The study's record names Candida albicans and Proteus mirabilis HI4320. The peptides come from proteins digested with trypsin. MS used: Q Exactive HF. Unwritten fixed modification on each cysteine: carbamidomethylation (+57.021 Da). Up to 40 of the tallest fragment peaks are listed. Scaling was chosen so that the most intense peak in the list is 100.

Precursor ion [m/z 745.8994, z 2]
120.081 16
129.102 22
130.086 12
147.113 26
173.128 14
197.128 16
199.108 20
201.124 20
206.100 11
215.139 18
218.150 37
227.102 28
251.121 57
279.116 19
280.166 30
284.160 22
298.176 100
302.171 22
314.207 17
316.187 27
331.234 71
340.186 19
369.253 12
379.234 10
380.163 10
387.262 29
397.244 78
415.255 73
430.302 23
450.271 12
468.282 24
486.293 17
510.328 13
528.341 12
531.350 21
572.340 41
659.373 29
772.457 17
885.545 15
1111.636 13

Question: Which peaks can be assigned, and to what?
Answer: 298.176: int(LSP), 251.121: a2, 572.340: y6, 280.166: int(LSP-H2O), 659.373: y7, 147.113: y1, 129.102: y1-H2O, 279.116: b2, 340.186: int(PEL), 314.207: int(LLS), 772.457: y8, 120.081: Imm-F, 885.545: y9, 1111.636: y11, 130.086: y1-NH3, 380.163: b3

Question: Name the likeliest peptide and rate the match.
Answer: MFTPELLSPAGSLK - firm, 99%

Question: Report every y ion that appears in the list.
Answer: y1, y6, y7, y8, y9 and y11.

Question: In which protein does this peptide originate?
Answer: Protease (PMI1590, B4EYA4, Proteus mirabilis), residues 1 to 14.